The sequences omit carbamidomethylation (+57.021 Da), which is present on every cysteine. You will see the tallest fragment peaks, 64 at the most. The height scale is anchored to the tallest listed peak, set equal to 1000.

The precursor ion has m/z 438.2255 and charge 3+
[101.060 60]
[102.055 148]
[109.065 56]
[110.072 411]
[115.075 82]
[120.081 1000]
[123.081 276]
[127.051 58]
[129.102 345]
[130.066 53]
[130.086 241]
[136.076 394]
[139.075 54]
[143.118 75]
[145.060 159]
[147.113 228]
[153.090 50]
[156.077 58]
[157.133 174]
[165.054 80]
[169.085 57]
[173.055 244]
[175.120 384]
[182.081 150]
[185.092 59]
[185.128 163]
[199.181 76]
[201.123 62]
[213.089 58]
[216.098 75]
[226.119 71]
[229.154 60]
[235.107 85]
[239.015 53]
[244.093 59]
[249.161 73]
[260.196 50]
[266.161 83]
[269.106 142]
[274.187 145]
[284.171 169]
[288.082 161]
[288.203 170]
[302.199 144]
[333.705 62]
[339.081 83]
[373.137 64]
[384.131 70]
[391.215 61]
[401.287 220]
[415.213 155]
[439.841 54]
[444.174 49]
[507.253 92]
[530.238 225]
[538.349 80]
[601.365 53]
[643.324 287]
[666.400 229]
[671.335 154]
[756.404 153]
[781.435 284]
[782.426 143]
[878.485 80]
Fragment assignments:
  147.113 y1+ +K
  284.171 y2+ +H
  415.213 y3+ +M
  530.238 y4+ +D
  643.324 y5+ +L
  756.404 y6+ +L
  244.093 b2+ +NE
  373.137 b3+ +E
  444.174 b4+ +A
  129.102 y1-H2O+
  130.086 y1-NH3+
  266.161 y2-H2O+
  216.098 a2+
  384.131 DMH internal
  102.055 Imm-E
  110.072 Imm-H
Ranked matches: {"NEEALLLDMHK": "99%"}
Mods: none
Formula: C56H93N15O19S
Calculated monoisotopic mass: 1311.6493 Da
Precursor mass error: +4.1 ppm
Intensity explained: 29%
Cleavages seen: 9 of 10
Source protein: Cytochrome b-c1 complex subunit 7 (PHATRDRAFT_46133, B7G063)
Position in protein: 103-113
Species: Phaeodactylum tricornutum
Neutral mass: 1311.655 Da

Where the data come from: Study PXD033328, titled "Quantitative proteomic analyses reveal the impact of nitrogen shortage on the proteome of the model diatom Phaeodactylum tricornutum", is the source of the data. organism=Phaeodactylum tricornutum. Conditions of this sample: strain: Pt1 CCMP2561; material: cells; time: 7 days. Protein cleavage by trypsin. Instrument used: Q Exactive HF. Fragmentation used: HCD.